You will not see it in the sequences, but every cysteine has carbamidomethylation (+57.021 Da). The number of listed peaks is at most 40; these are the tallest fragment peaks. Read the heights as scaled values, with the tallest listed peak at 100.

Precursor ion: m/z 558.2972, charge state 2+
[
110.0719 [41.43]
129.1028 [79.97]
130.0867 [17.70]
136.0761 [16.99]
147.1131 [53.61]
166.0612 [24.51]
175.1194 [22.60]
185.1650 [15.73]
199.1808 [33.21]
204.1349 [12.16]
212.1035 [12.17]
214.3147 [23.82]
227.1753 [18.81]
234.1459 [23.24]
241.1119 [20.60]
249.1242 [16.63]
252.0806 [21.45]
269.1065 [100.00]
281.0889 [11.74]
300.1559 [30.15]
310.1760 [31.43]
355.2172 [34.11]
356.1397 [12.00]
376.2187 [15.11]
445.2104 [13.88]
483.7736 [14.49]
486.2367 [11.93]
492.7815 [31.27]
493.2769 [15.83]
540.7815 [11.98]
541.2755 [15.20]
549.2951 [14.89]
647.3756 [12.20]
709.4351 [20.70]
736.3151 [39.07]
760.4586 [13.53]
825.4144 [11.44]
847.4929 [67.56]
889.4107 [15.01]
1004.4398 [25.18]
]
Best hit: MHSLATVAASK
Confidence: 0.99
Could also be: none
Elemental formula: C47H82N14O15S
Monoisotopic mass: 1114.5805 Da
Error: -0.6 ppm
Share of listed intensity explained: 51%
Bonds covered: 7 of 10
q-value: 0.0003
From protein: Guanidinoacetate N-methyltransferase (gamt, Q71N41)
Position in protein: 48-58
Organism: Danio rerio
Measured neutral mass: 1114.580 Da
Peptide ends: one end was not made by the enzyme
Stretches of unproven order: A5-V7
Peak annotations:
[
110.0719 [41.43] <Imm-H>
129.1028 [79.97] <y1-H2O>
130.0867 [17.70] <y1-NH3>
136.0761 [16.99] <unassigned>
147.1131 [53.61] <y1>
166.0612 [24.51] <unassigned>
175.1194 [22.60] <unassigned>
185.1650 [15.73] <unassigned>
199.1808 [33.21] <unassigned>
204.1349 [12.16] <unassigned>
212.1035 [12.17] <unassigned>
214.3147 [23.82] <unassigned>
227.1753 [18.81] <unassigned>
234.1459 [23.24] <y2>
241.1119 [20.60] <a2>
249.1242 [16.63] <unassigned>
252.0806 [21.45] <unassigned>
269.1065 [100.00] <b2>
281.0889 [11.74] <unassigned>
300.1559 [30.15] <unassigned>
310.1760 [31.43] <unassigned>
355.2172 [34.11] <unassigned>
356.1397 [12.00] <b3>
376.2187 [15.11] <y4>
445.2104 [13.88] <unassigned>
483.7736 [14.49] <y10-H2O^2>
486.2367 [11.93] <unassigned>
492.7815 [31.27] <y10^2>
493.2769 [15.83] <unassigned>
540.7815 [11.98] <unassigned>
541.2755 [15.20] <unassigned>
549.2951 [14.89] <prec-H2O^2>
647.3756 [12.20] <y7>
709.4351 [20.70] <unassigned>
736.3151 [39.07] <unassigned>
760.4586 [13.53] <y8>
825.4144 [11.44] <unassigned>
847.4929 [67.56] <y9>
889.4107 [15.01] <unassigned>
1004.4398 [25.18] <unassigned>
]

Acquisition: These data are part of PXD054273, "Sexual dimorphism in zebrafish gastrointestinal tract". The material is from Danio rerio. The sample: material: gastrointestinal tract. The protein sample was treated with trypsin for digestion. Acquisition: HCD on Q Exactive HF.